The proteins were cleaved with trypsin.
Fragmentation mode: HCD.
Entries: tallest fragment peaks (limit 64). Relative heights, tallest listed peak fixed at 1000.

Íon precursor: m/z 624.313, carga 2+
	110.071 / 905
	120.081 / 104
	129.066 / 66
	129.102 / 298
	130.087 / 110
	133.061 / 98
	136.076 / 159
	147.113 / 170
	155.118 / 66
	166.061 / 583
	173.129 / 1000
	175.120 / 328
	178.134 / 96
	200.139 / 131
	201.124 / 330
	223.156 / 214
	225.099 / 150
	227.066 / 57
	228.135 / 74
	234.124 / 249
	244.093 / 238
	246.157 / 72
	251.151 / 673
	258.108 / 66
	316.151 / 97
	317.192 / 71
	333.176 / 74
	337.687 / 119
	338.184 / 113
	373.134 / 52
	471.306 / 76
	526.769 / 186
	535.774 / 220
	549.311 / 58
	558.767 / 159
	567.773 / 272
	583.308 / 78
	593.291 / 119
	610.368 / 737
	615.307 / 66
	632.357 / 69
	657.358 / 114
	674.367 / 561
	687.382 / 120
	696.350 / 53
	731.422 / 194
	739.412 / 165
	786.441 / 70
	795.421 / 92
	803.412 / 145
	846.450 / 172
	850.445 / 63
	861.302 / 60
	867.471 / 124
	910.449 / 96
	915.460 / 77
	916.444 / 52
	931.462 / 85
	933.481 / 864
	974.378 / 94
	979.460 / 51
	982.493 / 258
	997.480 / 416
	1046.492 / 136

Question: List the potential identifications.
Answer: IHSDVM[Oxidation]LFNR 0.99

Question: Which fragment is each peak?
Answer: 110.071 -> imm. H; 120.081 -> imm. F; 175.120 -> y1; 223.156 -> a2; 251.151 -> b2; 338.184 -> b3; 535.774 -> y9-CH4SO++; 549.311 -> y4; 558.767 -> y9-H2O++; 567.773 -> y9++; 615.307 -> precursor-H2O++; 632.357 -> y5-CH4SO; 696.350 -> y5; 731.422 -> y6-CH4SO; 795.421 -> y6; 846.450 -> y7-CH4SO; 910.449 -> y7; 933.481 -> y8-CH4SO; 979.460 -> y8-H2O; 997.480 -> y8

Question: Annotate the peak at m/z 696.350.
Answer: Peak m/z 696.350 -> y5: the last 5 residues (MLFNR), charge 1+.